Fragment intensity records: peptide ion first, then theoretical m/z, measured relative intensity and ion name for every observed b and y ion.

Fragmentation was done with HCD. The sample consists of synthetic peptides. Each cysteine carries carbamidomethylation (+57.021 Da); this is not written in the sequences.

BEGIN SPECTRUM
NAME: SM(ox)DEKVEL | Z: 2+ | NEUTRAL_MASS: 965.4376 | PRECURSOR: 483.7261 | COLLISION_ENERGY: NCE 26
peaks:
732.377(100) (y6) / 835.350(63) (b7) / 132.102(56) (y1) / 706.308(45) (b6) / 235.075(44) (b2) / 418.179(36) (b7^2) / 440.210(19) (y7^2) / 479.144(17) (b4)
617.350(15) (y5) / 607.239(14) (b5) / 350.102(12) (b3) / 261.145(12) (y2) / 488.308(10) (y4) / 360.213(4) (y3) / 879.413(4) (y7) / 353.657(2) (b6^2)
END SPECTRUM

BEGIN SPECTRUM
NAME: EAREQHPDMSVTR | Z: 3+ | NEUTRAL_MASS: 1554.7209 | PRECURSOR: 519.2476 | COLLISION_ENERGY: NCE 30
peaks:
403.197(100) (y7^2) / 751.348(64) (b6) / 805.387(53) (y7) / 593.308(36) (y5) / 708.334(33) (y6) / 376.178(21) (b6^2) / 614.289(20) (b5) / 482.218(17) (b8^2)
462.267(16) (y4) / 486.231(7) (b4) / 175.119(7) (y1) / 591.254(7) (b10^2) / 471.727(5) (y8^2) / 375.235(4) (y3) / 535.756(4) (y9^2) / 547.738(3) (b9^2)
691.312(3) (b12^2) / 640.788(3) (b11^2) / 357.188(2) (b3) / 276.167(2) (y2) / 424.704(2) (b7^2) / 678.328(1) (y11^2) / 600.277(1) (y10^2)
END SPECTRUM

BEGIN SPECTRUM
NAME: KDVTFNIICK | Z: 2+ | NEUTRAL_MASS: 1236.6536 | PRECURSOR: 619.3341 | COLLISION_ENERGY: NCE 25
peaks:
1109.566(100) (y9) / 307.143(74) (y2) / 895.471(57) (y7) / 994.539(49) (y8) / 931.525(47) (b8) / 794.423(30) (y6) / 147.113(28) (y1) / 420.228(27) (y3)
818.441(26) (b7) / 343.198(23) (b3) / 244.129(22) (b2) / 647.354(20) (y5) / 1091.555(17) (b9) / 444.245(9) (b4) / 533.312(9) (y4) / 591.314(8) (b5)
705.357(8) (b6) / 409.724(2) (b7^2) / 466.266(2) (b8^2) / 546.281(2) (b9^2)
END SPECTRUM

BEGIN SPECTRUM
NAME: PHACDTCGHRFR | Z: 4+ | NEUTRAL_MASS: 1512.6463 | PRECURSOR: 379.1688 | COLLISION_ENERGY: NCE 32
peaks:
235.119(100) (b2) / 416.703(93) (y6^2) / 336.688(63) (y5^2) / 467.227(49) (y7^2) / 175.119(19) (y1) / 524.741(19) (y8^2) / 306.156(17) (b3) / 322.187(16) (y2)
581.214(16) (b5) / 308.177(12) (y4^2) / 466.187(10) (b4) / 604.756(7) (y9^2) / 640.275(5) (y10^2) / 596.740(4) (b10^2) / 291.110(4) (b5^2) / 233.597(4) (b4^2)
239.648(4) (y3^2) / 672.369(2) (y5) / 472.872(2) (y11^3) / 478.288(1) (y3) / 341.634(1) (b6^2) / 205.787(1) (y4^3) / 682.261(1) (b6) / 311.821(1) (y7^3)
153.582(1) (b3^2)
END SPECTRUM

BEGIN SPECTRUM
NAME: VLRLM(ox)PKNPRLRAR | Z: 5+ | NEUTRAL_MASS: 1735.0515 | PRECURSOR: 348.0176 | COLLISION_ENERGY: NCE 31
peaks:
369.900(100) (y9^3) / 175.119(66) (y1) / 554.346(57) (y9^2) / 441.773(54) (y7^2) / 384.751(52) (y6^2) / 505.820(44) (y8^2) / 546.335(24) (y13^3) / 256.837(15) (y6^3)
246.156(15) (y2) / 294.851(9) (y7^3) / 407.913(8) (b10^3) / 337.549(8) (y8^3) / 456.607(7) (y11^3) / 258.174(6) (y4^2) / 213.160(5) (b2)
END SPECTRUM

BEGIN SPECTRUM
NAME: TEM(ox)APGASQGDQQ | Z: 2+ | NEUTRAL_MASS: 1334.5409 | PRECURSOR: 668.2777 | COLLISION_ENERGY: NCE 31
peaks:
887.385(100) (y9) / 147.076(84) (y1) / 378.133(77) (b3) / 449.170(46) (b4) / 674.281(39) (b7) / 662.274(28) (y6) / 275.135(27) (y2) / 231.098(18) (b2)
575.242(17) (y5) / 447.183(17) (y4) / 603.244(13) (b6) / 761.313(12) (b8) / 733.311(9) (y7) / 889.372(9) (b9) / 958.422(8) (y10) / 390.162(6) (y3)
1061.420(5) (b11) / 546.223(4) (b5) / 1189.479(4) (b12) / 946.393(3) (b10) / 790.333(3) (y8)
END SPECTRUM

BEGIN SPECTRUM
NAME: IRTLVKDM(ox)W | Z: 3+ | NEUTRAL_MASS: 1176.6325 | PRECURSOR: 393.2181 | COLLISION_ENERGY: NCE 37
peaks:
484.324(100) (b4) / 371.240(71) (b3) / 583.393(65) (b5) / 270.192(42) (b2) / 413.761(24) (b7^2) / 205.097(13) (y1) / 595.254(12) (y4) / 711.488(11) (b6)
826.515(6) (b7) / 352.133(5) (y2) / 694.323(3) (y5) / 467.159(2) (y3) / 186.124(2) (b3^2)
END SPECTRUM

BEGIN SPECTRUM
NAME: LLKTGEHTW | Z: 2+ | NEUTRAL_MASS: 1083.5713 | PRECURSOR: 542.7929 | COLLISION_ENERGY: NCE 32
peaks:
858.410(100) (y7) / 730.315(83) (y6) / 429.709(50) (y7^2) / 306.145(37) (y2) / 205.097(36) (y1) / 227.175(23) (b2) / 629.268(22) (y5) / 486.251(21) (y8^2)
443.204(17) (y3) / 779.441(17) (b7) / 440.748(16) (b8^2) / 971.495(16) (y8) / 390.224(15) (b7^2) / 456.318(9) (b4) / 880.489(6) (b8) / 642.382(5) (b6)
355.270(3) (b3) / 572.246(3) (y4)
END SPECTRUM

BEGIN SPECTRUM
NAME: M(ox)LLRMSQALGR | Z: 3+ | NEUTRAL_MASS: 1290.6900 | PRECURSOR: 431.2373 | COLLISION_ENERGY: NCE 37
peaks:
175.119(100) (y1) / 516.293(84) (y9^2) / 416.262(60) (y4) / 345.224(42) (y3) / 232.140(40) (y2) / 631.352(33) (y6) / 762.393(32) (y7) / 572.835(28) (y10^2)
459.751(25) (y8^2) / 544.320(17) (y5) / 261.127(6) (b2) / 748.384(5) (b6) / 265.660(5) (b4^2)
END SPECTRUM

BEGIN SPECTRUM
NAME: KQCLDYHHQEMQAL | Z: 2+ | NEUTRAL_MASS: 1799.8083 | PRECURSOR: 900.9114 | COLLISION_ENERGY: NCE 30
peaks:
799.846(100) (b12^2) / 835.364(56) (b13^2) / 735.816(49) (b11^2) / 670.296(40) (b10^2) / 945.425(27) (b7) / 645.302(25) (b5) / 856.398(22) (y7) / 1082.484(20) (b8)
605.775(13) (b9^2) / 1156.520(10) (y9) / 257.161(9) (b2) / 331.198(8) (y3) / 993.457(8) (y8) / 1339.585(7) (b10) / 541.745(7) (b8^2) / 1210.542(6) (b9)
132.102(5) (y1) / 719.339(5) (y6) / 1470.625(5) (b11) / 1544.662(5) (y12) / 530.276(4) (b4) / 462.238(4) (y4) / 417.191(4) (b3)
END SPECTRUM

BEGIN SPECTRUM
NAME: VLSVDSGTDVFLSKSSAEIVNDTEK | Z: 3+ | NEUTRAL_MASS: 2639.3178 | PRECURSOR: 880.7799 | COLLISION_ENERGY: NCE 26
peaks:
1214.590(100) (y23^2) / 1121.540(54) (y21^2) / 213.160(36) (b2) / 1064.026(23) (y20^2) / 1020.510(15) (y19^2) / 1171.074(15) (y22^2) / 300.192(13) (b3) / 883.962(11) (y16^2)
1192.569(11) (y11) / 705.341(11) (y6) / 1407.696(10) (y13) / 606.273(7) (y5) / 834.428(7) (y15^2) / 1320.664(6) (y12) / 1320.668(6) (b13) / 1105.537(6) (y10)
147.113(5) (y1) / 704.352(5) (y13^2) / 992.000(5) (y18^2) / 377.203(5) (y3) / 947.468(4) (y8) / 660.836(4) (y12^2) / 1271.132(4) (y24^2) / 1520.780(4) (y14)
941.476(3) (y17^2) / 399.260(3) (b4)
END SPECTRUM

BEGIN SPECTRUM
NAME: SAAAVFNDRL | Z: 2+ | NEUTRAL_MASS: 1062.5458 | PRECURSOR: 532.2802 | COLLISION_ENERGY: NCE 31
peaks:
664.341(100) (y5) / 763.410(65) (y6) / 230.114(52) (b3) / 834.447(48) (y7) / 159.076(43) (b2) / 905.484(34) (y8) / 301.151(30) (b4) / 517.273(20) (y4)
288.203(12) (y2) / 403.230(6) (y3) / 382.208(6) (y6^2) / 400.219(4) (b5) / 332.674(4) (y5^2) / 132.102(3) (y1)
END SPECTRUM

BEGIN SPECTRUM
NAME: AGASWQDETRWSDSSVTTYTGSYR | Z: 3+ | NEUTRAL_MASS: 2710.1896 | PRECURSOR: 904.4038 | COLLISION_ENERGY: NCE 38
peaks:
948.442(100) (y8) / 746.347(50) (y6) / 847.394(48) (y7) / 583.283(48) (y5) / 175.119(44) (y1) / 1221.575(37) (y11) / 129.066(34) (b2) / 482.236(33) (y4)
200.103(29) (b3) / 1055.969(25) (y18^2) / 1047.510(23) (y9) / 998.456(23) (y17^2) / 1119.999(22) (y19^2) / 933.935(20) (y16^2) / 287.135(16) (b4) / 1213.038(15) (y20^2)
1134.543(14) (y10) / 1423.634(13) (y13) / 1256.554(13) (y21^2) / 1102.491(11) (b10) / 338.182(9) (y2) / 1336.602(7) (y12) / 1490.630(7) (b13) / 1609.713(7) (y14)
425.214(6) (y3) / 883.411(6) (y15^2) / 473.214(6) (b5) / 1292.073(6) (y22^2)
END SPECTRUM

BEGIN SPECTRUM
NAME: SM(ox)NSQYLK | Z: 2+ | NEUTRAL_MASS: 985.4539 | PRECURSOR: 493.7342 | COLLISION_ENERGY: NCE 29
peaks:
752.394(100) (y6) / 147.113(56) (y1) / 235.075(33) (b2) / 260.197(29) (y2) / 638.351(23) (y5) / 423.260(17) (y3) / 899.429(10) (y7) / 450.218(10) (y7^2)
727.272(4) (b6) / 349.118(4) (b3) / 564.208(3) (b5) / 840.356(2) (b7) / 436.150(2) (b4)
END SPECTRUM